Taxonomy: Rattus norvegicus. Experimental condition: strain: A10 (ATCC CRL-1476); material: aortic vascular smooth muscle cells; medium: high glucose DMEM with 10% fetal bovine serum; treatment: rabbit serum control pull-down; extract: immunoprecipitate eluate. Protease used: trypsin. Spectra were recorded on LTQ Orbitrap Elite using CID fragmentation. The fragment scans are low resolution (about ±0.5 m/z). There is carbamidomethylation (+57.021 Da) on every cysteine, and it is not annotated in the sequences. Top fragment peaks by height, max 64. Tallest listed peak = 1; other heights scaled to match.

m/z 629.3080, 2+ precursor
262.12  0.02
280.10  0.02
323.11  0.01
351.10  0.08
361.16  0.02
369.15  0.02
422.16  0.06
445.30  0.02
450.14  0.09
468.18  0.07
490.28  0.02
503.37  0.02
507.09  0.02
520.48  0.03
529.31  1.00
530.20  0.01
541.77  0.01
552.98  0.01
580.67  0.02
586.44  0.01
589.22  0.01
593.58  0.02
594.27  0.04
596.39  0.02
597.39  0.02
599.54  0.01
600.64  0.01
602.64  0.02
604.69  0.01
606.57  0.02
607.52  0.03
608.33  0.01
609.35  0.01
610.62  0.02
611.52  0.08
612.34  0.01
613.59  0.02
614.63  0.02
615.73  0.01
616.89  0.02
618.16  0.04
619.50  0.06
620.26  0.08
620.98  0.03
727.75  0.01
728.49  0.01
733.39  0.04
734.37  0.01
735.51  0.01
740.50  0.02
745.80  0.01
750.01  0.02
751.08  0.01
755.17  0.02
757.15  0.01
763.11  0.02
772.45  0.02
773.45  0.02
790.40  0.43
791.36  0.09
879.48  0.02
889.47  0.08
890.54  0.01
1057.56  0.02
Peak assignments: 490.28 y4, 619.50 y5 +E, 733.39 y6 +N, 790.40 y7 +G, 889.47 y8 +V, 529.31 y10 2+ +PA, 468.18 b5, 772.45 y7-H2O, 280.10 b3-H2O, 351.10 b4-H2O, 450.14 b5-H2O, 620.26 p-H2O 2+, 734.37 y6 isotope, 791.36 y7 isotope, 890.54 y8 isotope
Possible sequences:
1. EAPAVGNEEVSR [0.99]
Intensity explained: 69% | Bond coverage: 6 of 11 | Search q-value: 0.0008 | Protein: Mitotic deacetylase associated SANT domain protein (Mideas, D4ACA6) | Residues: 419-430 | Protein's organism: Rattus norvegicus | Neutral mass: 1256.601 Da | Residues whose order the peaks leave open: E1-A2, P3-A4, E9-R12